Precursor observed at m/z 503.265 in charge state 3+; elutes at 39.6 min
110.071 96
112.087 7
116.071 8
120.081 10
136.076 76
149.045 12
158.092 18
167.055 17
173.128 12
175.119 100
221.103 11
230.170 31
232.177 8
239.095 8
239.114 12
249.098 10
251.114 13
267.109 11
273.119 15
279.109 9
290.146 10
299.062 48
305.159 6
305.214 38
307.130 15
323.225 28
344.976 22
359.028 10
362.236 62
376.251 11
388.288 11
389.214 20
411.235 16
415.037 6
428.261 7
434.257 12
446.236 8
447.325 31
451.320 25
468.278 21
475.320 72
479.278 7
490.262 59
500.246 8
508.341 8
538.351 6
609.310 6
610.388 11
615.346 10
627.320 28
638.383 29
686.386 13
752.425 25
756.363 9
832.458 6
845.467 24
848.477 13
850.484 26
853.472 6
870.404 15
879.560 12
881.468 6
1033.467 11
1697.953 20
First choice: [+304.2071]-GLYNEHTVDR
Confidence: very strong, 99%
Formula: C59[13C]7H103N17[15N]2O21; Theoretical neutral mass: 1506.7751 Da; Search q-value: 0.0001; From protein: RNA demethylase ALKBH5 (Alkbh5, Q3TSG4); Organism: Mus musculus; Measured neutral mass: 1506.773 Da
Matched peaks:
- 110.071: Imm-H
- 112.087: Imm-R-NH3
- 136.076: Imm-Y
- 158.092: y1-NH3
- 175.119: y1
- 221.103: HT-H2O internal
- 239.114: HT internal
- 249.098: EH-H2O internal
- 267.109: EH internal
- 273.119: y2-NH3
- 290.146: y2
- 305.159: y5-H2O++
- 305.214: whole tag
- 362.236: b1
- 389.214: y3
- 447.325: a2
- 475.320: b2
- 490.262: y4
- 609.310: y5-H2O
- 610.388: a3
- 627.320: y5
- 638.383: b3
- 752.425: b4
- 756.363: y6
- 853.472: a5
- 870.404: y7
- 881.468: b5
- 1033.467: y8

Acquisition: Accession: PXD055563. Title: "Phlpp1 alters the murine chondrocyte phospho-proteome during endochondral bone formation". Biological source: Mus musculus. Sample details: material: chondrocytes; extract: total protein (unenriched); fraction: 08. For digestion, trypsin was used. Mass spectrometer used: Orbitrap Fusion Lumos.